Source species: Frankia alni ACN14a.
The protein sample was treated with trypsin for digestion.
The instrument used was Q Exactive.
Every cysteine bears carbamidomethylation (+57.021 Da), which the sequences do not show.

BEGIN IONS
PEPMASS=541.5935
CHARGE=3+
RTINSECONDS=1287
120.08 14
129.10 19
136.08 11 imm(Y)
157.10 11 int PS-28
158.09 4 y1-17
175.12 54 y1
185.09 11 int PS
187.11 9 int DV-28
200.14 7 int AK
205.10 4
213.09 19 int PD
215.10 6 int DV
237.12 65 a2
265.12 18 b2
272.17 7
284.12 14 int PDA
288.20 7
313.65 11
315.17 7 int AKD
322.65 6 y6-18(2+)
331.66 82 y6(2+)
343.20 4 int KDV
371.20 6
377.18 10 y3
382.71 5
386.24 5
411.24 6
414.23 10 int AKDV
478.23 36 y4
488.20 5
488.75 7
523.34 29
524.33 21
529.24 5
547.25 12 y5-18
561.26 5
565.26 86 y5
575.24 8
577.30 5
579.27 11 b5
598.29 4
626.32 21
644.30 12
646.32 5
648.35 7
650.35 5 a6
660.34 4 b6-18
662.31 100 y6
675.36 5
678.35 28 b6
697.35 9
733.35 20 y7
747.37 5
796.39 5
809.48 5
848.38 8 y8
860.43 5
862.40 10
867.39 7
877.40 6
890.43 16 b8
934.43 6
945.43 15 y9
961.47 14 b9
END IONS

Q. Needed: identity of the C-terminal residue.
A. That is arginine (R).

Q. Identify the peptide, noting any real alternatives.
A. {"TYAKDVPDAPSTSDR": "confident, 99%"}

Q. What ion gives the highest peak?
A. Ion y6 is the peak at m/z 662.31: the last 6 residues (PSTSDR), charge 1+.

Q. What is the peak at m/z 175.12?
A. The identity of the m/z 175.12 peak is y1: the last residue (R), charge 1+.